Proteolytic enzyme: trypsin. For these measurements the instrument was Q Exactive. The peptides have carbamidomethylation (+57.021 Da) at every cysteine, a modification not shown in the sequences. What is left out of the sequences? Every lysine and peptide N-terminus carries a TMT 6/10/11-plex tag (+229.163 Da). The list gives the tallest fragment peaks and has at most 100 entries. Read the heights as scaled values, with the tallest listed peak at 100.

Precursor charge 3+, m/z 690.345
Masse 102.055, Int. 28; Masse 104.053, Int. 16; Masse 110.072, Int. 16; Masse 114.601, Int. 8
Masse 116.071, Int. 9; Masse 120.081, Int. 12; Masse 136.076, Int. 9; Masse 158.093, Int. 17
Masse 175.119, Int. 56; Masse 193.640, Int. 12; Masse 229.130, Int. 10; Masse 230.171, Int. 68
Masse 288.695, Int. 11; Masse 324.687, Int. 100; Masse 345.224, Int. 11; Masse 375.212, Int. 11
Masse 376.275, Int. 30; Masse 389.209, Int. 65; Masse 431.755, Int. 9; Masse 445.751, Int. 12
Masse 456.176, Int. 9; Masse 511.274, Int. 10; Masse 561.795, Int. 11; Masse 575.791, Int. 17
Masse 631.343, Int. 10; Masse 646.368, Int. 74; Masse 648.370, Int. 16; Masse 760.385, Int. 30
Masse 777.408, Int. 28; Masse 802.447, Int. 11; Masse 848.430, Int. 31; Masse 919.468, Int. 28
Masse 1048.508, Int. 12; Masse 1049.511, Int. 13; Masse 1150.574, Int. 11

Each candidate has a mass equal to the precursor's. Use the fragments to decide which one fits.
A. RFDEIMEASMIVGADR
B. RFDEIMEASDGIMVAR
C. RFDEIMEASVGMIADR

Answer: B

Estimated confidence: 99%
Marked peaks: 175.119 -> y1, 345.224 -> y3, 646.368 -> y6, 848.430 -> y8, 919.468 -> y9, 1048.508 -> y10, 193.640 -> b1++, 648.370 -> b3, 324.687 -> b3++, 777.408 -> b4, 389.209 -> b4++, 445.751 -> b5++, 511.274 -> b6++, 1150.574 -> b7, 575.791 -> b7++, 158.093 -> y1-NH3, 229.130 -> y2-NH3, 631.343 -> b3-NH3, 760.385 -> b4-NH3, 102.055 -> E immonium, 104.053 -> M immonium, 120.081 -> F immonium, 230.171 -> whole tag, 1049.511 -> y10 13C